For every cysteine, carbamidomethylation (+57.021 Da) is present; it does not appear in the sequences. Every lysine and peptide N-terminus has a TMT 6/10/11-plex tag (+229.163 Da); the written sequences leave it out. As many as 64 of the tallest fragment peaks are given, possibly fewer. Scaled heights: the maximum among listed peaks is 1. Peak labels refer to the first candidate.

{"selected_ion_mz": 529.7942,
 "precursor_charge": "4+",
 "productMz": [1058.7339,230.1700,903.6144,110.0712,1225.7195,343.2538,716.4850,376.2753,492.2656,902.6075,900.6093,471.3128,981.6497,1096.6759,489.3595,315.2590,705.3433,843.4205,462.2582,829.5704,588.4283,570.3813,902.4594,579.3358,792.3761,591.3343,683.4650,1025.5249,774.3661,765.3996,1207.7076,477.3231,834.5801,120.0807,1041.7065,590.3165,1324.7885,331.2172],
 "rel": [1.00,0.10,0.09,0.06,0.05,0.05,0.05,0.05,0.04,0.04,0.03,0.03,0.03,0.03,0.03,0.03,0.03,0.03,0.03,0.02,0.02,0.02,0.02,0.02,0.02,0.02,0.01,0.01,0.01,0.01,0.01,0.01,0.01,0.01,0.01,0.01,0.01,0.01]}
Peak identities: {"y1": 376.2753, "y2": 477.3231, "y3": 834.5801, "y4": 981.6497, "y5": 1096.6759, "y6": 1225.7195, "y7": 1324.7885, "b1": 331.2172, "b2": 462.2582, "b3": 590.3165, "b4": 705.3433, "b5": 792.3761, "y6-H2O": 1207.7076, "b5-H2O": 774.3661, "imm F": 120.0807, "whole tag": 230.1700}
Top candidate: TMQDSVEDFKTK
Chance of being right: 0.99
Alternative assignments: -
Theoretical neutral mass: 2115.1490 Da; Intensity explained: 20%; Residues the ladder does not order: none

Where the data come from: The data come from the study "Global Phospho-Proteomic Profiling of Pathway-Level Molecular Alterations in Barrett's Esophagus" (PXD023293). The specimen is from Homo sapiens. Sample details: material: esophageal biopsy; multiplexed: Barrett's esophagus, paired adjacent normal and non-Barrett's control biopsies. Cleaved with trypsin. Data were collected on Q Exactive HF-X. Multiply charged fragments may be listed at their singly charged m/z, since the data were charge-deconvoluted.